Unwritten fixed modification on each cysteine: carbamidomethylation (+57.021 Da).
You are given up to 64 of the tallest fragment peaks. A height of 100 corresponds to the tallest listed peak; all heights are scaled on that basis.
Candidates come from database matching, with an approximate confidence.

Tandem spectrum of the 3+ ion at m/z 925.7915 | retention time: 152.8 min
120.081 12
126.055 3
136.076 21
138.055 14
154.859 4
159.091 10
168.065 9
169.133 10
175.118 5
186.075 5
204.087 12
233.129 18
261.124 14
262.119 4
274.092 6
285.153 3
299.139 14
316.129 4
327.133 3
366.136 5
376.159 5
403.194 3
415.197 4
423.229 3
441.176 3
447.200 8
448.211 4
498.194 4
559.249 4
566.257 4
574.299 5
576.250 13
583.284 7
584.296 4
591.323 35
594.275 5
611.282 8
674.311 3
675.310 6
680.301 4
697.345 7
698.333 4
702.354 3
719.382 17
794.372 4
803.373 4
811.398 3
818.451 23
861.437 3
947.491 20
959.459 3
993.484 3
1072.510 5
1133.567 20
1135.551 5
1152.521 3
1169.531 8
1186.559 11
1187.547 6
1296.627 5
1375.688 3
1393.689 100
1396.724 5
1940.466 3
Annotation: y1 +R 175.118, y3 +TF 423.229, y5 +PA 591.323, y6 +Q 719.382, y7 +V 818.451, y8 +E 947.491, y9 +W 1133.567, y10 +Y 1296.627, y11 +P 1393.689, y11++ 697.345, b2 +YY 327.133, b3 +N 441.176, b4 +G 498.194, b5 +I 611.282, b7 +SL 811.398, b9 +FN 1072.510, b10 +N 1186.559, y5-NH3 574.299, y6-NH3 702.354, y11-H2O 1375.688, b6-H2O 680.301, b7-NH3 794.372, b10-NH3 1169.531, a2 299.139, a5 583.284, PY-CO internal 233.129, PY internal 261.124, FN internal 262.119, NGI internal 285.153, WE internal 316.129, FNN internal 376.159, WEV internal 415.197, PYW internal 447.200, PYWEV internal 675.310, PYWEVQ internal 803.373, imm. F 120.081, imm. Y 136.076, imm. W 159.091
Peptide candidates: {"YYNGISLFNNPVPYWEVQPATFR": "99%"}
Mods: none; Calculated monoisotopic mass: 2774.3493 Da; Error: +1.2 ppm; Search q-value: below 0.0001; Organism: Homo sapiens; Residues the ladder does not order: S6-L7, F8-N9, P11-V12, P19-A20, T21-F22

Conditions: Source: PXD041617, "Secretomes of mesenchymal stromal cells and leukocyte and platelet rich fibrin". Sample source (organism): Homo sapiens. The study compares the secreted proteome of human bone marrow mesenchymal stromal cells with that of leukocyte- and platelet-rich fibrin, an established growth-factor therapy, in the context of wound healing and regeneration. Conditioned media from three donors per group were analysed by label-free quantitative proteomics, with an additional pooled sample per group. Recorded for this sample: material: L-PRF conditioned medium; extract: conditioned medium, 3 kDa ultrafiltration. The protease used was trypsin. Note that the data were acquired on LTQ Orbitrap Elite with HCD fragmentation.